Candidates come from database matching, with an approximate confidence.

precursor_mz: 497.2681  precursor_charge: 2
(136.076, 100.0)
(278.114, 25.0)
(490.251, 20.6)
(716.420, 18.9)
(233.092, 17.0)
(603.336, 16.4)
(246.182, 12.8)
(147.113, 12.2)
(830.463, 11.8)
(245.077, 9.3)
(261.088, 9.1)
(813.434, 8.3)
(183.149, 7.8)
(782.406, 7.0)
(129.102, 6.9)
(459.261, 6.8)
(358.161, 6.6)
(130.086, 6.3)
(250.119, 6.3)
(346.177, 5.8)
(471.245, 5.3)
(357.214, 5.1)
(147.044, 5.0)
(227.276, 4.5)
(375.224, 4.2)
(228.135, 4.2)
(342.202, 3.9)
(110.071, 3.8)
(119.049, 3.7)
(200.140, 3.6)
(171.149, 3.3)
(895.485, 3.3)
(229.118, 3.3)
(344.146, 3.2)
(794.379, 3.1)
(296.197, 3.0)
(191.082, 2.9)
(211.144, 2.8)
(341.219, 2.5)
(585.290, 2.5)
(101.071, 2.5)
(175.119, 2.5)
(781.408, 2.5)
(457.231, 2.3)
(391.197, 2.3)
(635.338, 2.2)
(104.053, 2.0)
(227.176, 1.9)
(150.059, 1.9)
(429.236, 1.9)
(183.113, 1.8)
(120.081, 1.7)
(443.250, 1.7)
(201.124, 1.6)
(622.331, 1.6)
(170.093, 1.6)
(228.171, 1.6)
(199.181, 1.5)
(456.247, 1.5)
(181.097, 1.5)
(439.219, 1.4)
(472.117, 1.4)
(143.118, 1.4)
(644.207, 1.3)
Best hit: YNLIDEVK (99%)
PTMs: none | Formula: C45H72N10O15 | Monoisotopic mass: 992.5179 Da | Precursor error: +3.8 ppm | Matched intensity: 74% | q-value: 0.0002 | Precursor neutral mass: 992.522 Da | Termini: one end was not made by the enzyme | Order not shown by the fragments: none
Fragment matches:
(136.076, 100.0) <imm. Y>
(278.114, 25.0) <b2>
(490.251, 20.6) <y4>
(716.420, 18.9) <y6>
(233.092, 17.0) <unknown>
(603.336, 16.4) <y5>
(246.182, 12.8) <y2>
(147.113, 12.2) <y1>
(830.463, 11.8) <y7>
(245.077, 9.3) <int DE>
(261.088, 9.1) <b2-NH3>
(813.434, 8.3) <y7-NH3>
(183.149, 7.8) <unknown>
(782.406, 7.0) <unknown>
(129.102, 6.9) <y1-H2O>
(459.261, 6.8) <unknown>
(358.161, 6.6) <int IDE>
(130.086, 6.3) <y1-NH3>
(250.119, 6.3) <a2>
(346.177, 5.8) <unknown>
(471.245, 5.3) <int LIDE>
(357.214, 5.1) <y3-H2O>
(147.044, 5.0) <unknown>
(227.276, 4.5) <unknown>
(375.224, 4.2) <y3>
(228.135, 4.2) <int NL>
(342.202, 3.9) <int LID>
(110.071, 3.8) <unknown>
(119.049, 3.7) <unknown>
(200.140, 3.6) <int NL-CO>
(171.149, 3.3) <unknown>
(895.485, 3.3) <unknown>
(229.118, 3.3) <int ID>
(344.146, 3.2) <int DEV>
(794.379, 3.1) <unknown>
(296.197, 3.0) <unknown>
(191.082, 2.9) <unknown>
(211.144, 2.8) <unknown>
(341.219, 2.5) <int NLI>
(585.290, 2.5) <unknown>
(101.071, 2.5) <unknown>
(175.119, 2.5) <unknown>
(781.408, 2.5) <unknown>
(457.231, 2.3) <int IDEV>
(391.197, 2.3) <b3>
(635.338, 2.2) <unknown>
(104.053, 2.0) <unknown>
(227.176, 1.9) <int LI>
(150.059, 1.9) <unknown>
(429.236, 1.9) <unknown>
(183.113, 1.8) <unknown>
(120.081, 1.7) <unknown>
(443.250, 1.7) <unknown>
(201.124, 1.6) <int ID-CO>
(622.331, 1.6) <unknown>
(170.093, 1.6) <unknown>
(228.171, 1.6) <y2-H2O>
(199.181, 1.5) <int LI-CO>
(456.247, 1.5) <int NLID>
(181.097, 1.5) <unknown>
(439.219, 1.4) <unknown>
(472.117, 1.4) <unknown>
(143.118, 1.4) <unknown>
(644.207, 1.3) <unknown>

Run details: The peptides come from proteins digested with trypsin. Fragmentation technique: HCD.